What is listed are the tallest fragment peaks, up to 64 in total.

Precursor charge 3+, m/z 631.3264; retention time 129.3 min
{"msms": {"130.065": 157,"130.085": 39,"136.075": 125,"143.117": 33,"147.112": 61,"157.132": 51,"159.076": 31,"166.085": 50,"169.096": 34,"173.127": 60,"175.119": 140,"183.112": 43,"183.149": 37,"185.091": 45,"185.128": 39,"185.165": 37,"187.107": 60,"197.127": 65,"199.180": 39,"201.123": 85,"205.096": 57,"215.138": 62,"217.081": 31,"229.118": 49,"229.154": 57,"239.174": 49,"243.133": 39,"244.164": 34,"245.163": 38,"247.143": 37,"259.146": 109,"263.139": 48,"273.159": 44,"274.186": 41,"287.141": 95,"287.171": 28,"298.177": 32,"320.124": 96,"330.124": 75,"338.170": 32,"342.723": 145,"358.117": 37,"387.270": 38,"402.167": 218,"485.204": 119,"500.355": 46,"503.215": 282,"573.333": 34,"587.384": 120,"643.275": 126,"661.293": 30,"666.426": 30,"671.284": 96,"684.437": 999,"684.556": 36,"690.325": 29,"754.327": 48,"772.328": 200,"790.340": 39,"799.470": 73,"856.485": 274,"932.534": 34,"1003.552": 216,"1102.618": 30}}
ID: (+26.02)-M(+15.99)LDTWTVFGDPSLLVR (very likely, 90%)
Mass error: +1.3 ppm | Explained intensity: 69% | Bonds covered: 13 of 15 | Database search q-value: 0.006 | Observed mass: 1890.957 Da | Residues the ladder does not order: M1-L2, W5-T6
Peak labels:
* 173.13 = internal TV-CO
* 175.12 = y1
* 183.11 = internal TV-H2O
* 185.09 = internal PS
* 201.12 = internal TV
* 205.10 = internal FG
* 217.08 = internal DT
* 229.12 = internal LD
* 247.14 = internal VF
* 259.15 = a2
* 274.19 = y2
* 287.14 = b2
* 298.18 = internal PSL
* 320.12 = internal FGD
* 338.17 = b3-CH4SO
* 342.72 = y6++
* 387.27 = y3
* 402.17 = b3
* 485.20 = b4-H2O
* 500.36 = y4
* 503.22 = b4
* 587.38 = y5
* 666.43 = y6-H2O
* 671.28 = b5-H2O
* 684.44 = y6
* 772.33 = b6-H2O
* 790.34 = b6
* 799.47 = y7
* 856.49 = y8
* 1003.55 = y9
* 1102.62 = y10

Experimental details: The proteins had been digested by trypsin. These are HCD spectra acquired on Q Exactive Plus.